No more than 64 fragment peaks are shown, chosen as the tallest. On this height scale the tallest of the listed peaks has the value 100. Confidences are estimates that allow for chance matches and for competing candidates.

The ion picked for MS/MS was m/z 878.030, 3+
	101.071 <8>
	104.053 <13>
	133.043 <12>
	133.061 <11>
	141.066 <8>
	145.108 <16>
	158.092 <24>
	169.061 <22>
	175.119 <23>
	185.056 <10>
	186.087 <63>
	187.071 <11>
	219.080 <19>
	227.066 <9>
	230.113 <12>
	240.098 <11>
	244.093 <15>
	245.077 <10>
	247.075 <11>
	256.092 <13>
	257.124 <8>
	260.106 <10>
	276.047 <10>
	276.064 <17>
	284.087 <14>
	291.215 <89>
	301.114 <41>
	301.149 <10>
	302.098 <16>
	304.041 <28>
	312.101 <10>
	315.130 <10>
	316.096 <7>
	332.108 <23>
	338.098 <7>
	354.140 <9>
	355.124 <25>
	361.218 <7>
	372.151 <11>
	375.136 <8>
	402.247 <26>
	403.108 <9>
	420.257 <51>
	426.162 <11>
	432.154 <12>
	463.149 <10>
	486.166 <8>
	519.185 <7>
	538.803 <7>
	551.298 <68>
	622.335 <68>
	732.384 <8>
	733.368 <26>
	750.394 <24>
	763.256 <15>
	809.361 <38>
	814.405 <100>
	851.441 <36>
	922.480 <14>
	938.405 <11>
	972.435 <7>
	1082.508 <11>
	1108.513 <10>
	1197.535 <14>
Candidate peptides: {"NADMSEDMQQDAVDC[Carbamidomethyl]ATQAMEK[iTRAQ4plex]": "99%"}
Molecular formula: C99[13C]3H166N29[15N]O43S4
Monoisotopic mass: 2631.0679 Da
Share of listed intensity explained: 69%
Bonds covered: 14 of 21
Order not fixed by the main ion series: N1-A2, E6-D7, M8-V13
Assignments: 101.071 immonium Q; 104.053 immonium M; 133.043 immonium C(cam); 145.108 intact tag; 158.092 a2; 169.061 b2-NH3; 186.087 b2; 187.071 int. AD; 219.080 int. MS; 227.066 int. ED-H2O; 230.113 int. TQ; 244.093 int. QD; 245.077 int. ED; 247.075 int. DM; 257.124 int. QQ; 260.106 int. MQ; 276.064 int. DC[Carbamidomethyl]; 284.087 b3-NH3; 291.215 y1; 301.114 b3; 301.149 int. ATQ; 315.130 int. QDA; 332.108 int. SED; 372.151 int. QQD; 375.136 int. DMQ; 402.247 y2-H2O; 420.257 y2; 432.154 b4; 463.149 int. DMSE; 519.185 b5; 551.298 y3; 622.335 y4; 732.384 y5-H2O; 733.368 y5-NH3; 750.394 y5; 763.256 b7; 851.441 y6; 922.480 y7; 1082.508 y8; 1197.535 y9

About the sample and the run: The biological material was derived from Mus musculus. The sample: material: sperm; itraq mix: Cmtm4 knockout and wild type. enzyme=trypsin. What were the spectra measured on? Q Exactive.